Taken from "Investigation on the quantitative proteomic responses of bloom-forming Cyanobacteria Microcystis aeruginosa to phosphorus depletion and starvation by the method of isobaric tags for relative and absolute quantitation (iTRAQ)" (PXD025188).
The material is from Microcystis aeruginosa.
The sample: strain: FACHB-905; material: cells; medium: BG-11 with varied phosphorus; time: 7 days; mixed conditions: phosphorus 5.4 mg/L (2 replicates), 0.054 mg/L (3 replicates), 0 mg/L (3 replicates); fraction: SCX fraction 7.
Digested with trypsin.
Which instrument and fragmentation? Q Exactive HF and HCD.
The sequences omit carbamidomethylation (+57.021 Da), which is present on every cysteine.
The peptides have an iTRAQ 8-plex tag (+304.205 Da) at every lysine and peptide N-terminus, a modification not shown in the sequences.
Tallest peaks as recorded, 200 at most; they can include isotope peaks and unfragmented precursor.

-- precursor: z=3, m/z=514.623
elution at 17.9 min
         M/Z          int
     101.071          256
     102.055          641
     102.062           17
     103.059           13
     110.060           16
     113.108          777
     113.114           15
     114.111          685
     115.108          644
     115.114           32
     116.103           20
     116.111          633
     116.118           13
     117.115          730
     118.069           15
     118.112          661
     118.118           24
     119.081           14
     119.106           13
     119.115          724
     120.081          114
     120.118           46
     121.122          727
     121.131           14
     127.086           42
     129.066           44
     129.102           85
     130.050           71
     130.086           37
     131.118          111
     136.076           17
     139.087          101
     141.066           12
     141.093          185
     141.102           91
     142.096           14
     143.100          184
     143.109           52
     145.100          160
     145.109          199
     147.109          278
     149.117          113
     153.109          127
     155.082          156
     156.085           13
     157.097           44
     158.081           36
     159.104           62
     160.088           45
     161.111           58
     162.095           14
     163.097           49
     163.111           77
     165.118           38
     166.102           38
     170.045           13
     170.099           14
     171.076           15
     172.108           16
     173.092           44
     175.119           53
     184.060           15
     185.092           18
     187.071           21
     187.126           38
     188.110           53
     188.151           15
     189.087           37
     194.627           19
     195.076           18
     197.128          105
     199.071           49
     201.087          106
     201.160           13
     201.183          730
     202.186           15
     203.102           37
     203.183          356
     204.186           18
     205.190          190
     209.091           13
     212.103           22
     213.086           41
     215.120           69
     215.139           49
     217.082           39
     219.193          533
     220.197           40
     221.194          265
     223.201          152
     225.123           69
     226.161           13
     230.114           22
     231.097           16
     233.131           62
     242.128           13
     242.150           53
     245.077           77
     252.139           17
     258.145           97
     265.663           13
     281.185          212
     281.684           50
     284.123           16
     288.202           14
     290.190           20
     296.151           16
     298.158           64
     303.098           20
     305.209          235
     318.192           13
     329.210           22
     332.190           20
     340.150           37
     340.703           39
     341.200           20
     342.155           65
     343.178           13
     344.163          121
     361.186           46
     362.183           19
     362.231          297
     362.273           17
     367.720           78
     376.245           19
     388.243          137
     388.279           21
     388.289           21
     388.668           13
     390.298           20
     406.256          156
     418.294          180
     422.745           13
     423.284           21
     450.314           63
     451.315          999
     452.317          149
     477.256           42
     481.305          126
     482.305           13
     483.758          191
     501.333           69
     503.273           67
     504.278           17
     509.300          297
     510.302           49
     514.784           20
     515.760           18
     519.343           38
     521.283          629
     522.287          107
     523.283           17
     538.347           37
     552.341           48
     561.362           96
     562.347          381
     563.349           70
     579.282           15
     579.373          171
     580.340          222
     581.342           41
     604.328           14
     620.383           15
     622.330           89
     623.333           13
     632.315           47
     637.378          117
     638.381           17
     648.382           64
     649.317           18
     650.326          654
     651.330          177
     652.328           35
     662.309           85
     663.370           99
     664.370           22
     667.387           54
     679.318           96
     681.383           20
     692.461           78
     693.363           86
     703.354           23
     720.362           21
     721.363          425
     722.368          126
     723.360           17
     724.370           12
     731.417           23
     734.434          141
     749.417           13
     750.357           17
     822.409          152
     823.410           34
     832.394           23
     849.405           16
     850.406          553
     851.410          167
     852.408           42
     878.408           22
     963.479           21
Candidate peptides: {"TDEAELQK": "confident, 99%"}
Monoisotopic mass: 1540.8558 Da
Intensity explained: 55%
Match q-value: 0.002
Organism: Microcystis aeruginosa
Measured neutral mass: 1540.847 Da
Order taken from the database: none
Annotated peaks: 451.32 (y1) | 226.16 (y1++) | 579.37 (y2) | 290.19 (y2++) | 692.46 (y3) | 406.26 (b1) | 521.28 (b2) | 650.33 (b3) | 721.36 (b4) | 850.41 (b5) | 963.48 (b6) | 561.36 (y2-H2O) | 562.35 (y2-NH3) | 503.27 (b2-H2O) | 632.32 (b3-H2O) | 703.35 (b4-H2O) | 832.39 (b5-H2O) | 622.33 (a3) | 693.36 (a4) | 822.41 (a5) | 101.07 (Q immonium) | 102.06 (E immonium) | 305.21 (intact tag) | 113.11 (reporter ion) | 113.11 (reporter ion) | 114.11 (reporter ion) | 115.11 (reporter ion) | 115.11 (reporter ion) | 116.10 (reporter ion) | 116.11 (reporter ion) | 116.12 (reporter ion) | 117.12 (reporter ion) | 118.11 (reporter ion) | 118.12 (reporter ion) | 119.11 (reporter ion) | 119.12 (reporter ion) | 120.12 (reporter ion) | 121.12 (reporter ion) | 103.06 (E immonium iso1) | 452.32 (y1 iso1) | 504.28 (b2-H2O iso1) | 522.29 (b2 iso1) | 563.35 (y2-NH3 iso1) | 623.33 (a3 iso1) | 651.33 (b3 iso1) | 652.33 (b3 iso2) | 722.37 (b4 iso1) | 823.41 (a5 iso1) | 851.41 (b5 iso1) | 852.41 (b5 iso2)